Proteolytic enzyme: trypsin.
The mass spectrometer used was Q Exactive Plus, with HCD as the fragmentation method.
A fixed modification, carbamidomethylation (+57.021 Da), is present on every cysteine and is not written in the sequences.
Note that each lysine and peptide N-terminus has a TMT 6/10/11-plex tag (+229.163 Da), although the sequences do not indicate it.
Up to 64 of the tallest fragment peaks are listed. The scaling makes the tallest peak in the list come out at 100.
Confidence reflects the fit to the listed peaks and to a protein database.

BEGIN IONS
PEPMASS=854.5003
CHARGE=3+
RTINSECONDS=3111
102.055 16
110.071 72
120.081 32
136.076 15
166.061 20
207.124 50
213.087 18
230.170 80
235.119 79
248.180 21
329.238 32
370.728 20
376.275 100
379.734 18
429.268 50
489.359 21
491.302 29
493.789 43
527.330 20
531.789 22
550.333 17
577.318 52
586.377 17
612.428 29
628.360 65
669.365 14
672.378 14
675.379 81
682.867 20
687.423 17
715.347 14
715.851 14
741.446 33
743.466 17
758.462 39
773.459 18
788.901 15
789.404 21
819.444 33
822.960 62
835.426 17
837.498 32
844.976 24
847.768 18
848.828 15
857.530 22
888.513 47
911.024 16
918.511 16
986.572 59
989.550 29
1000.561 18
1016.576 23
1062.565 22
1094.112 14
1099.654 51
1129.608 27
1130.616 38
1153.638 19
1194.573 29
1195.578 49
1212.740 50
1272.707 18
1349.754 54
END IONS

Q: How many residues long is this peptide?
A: Peptide length = 19 residues.

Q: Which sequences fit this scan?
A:
- SLGVTAVELLPVHQFIHDK - 0.99

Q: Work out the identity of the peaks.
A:
376.28	y1
491.30	y2
628.36	y3
741.45	y4
888.51	y5
1016.58	y6
1153.64	y7
577.32	y7^2+
1349.75	y9
675.38	y9^2+
586.38	b4
687.42	b5
758.46	b6
857.53	b7
986.57	b8
1099.65	b9
1212.74	b10
773.46	b13^2+
837.50	b14^2+
911.02	b15^2+
848.83	p-NH3^3+
102.06	E immonium
110.07	H immonium
120.08	F immonium
230.17	intact tag